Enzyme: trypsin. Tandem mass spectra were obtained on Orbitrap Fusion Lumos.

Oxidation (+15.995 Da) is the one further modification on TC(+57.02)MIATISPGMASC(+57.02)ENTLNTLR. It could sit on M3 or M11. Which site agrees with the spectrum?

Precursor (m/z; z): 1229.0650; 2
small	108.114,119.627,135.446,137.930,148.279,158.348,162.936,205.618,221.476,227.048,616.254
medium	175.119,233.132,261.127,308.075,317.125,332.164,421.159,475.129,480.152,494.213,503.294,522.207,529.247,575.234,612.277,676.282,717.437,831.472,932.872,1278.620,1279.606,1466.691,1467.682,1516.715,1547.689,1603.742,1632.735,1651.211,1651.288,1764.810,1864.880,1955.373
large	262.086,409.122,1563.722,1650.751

The ion evidence from b_3 at 409.122, y_14 at 1563.722 and y_15 at 1650.751 matches a modified M3 and not a modification on M11. The site is M3, that is, TC(+57.02)M(+15.99)IATISPGMASC(+57.02)ENTLNTLR.

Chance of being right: 0.99
Marked peaks:
mz,ion
175.119,y_1
233.132,int M(+15.99)I-28
261.127,int M(+15.99)I
262.086,b_2
308.075,int C(+57.02)M(+15.99)
332.164,int M(+15.99)IA
409.122,b_3
421.159,int C(+57.02)M(+15.99)I
494.213,a_4
503.294,y_4
522.207,b_4
529.247,b_5-64
575.234,b_5-18
676.282,b_6-18
717.437,y_6
831.472,y_7
1278.620,y_11
1466.691,y_13
1467.682,y_13+i
1563.722,y_14
1632.735,y_15-18
1650.751,y_15
1864.880,y_17